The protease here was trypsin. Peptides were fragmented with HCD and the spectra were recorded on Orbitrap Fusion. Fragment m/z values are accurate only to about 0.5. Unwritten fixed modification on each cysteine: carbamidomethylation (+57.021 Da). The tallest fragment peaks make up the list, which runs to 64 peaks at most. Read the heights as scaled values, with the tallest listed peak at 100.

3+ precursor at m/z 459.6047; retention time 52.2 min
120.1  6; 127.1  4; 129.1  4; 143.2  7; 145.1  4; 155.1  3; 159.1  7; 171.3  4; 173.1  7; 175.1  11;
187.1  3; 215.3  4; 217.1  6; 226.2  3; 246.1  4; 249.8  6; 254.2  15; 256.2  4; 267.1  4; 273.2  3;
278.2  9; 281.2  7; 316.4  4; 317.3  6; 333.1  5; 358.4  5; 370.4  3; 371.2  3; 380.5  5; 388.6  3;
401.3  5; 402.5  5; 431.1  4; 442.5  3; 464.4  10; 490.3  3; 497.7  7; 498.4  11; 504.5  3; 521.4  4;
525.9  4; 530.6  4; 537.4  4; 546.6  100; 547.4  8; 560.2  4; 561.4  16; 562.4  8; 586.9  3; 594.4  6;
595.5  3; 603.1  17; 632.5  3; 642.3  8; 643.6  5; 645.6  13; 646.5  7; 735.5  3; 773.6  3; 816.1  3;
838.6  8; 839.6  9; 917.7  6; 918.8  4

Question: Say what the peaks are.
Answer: {"175.1": "y1", "401.3": "y3", "498.4": "y4", "278.2": "y5++", "642.3": "y6", "838.6": "y8", "546.6": "y10++", "603.1": "y11++", "173.1": "b2", "735.5": "b7"}

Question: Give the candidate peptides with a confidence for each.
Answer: GDLPRPVSGPLLR - 0.99

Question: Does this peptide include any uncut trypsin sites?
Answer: None were missed.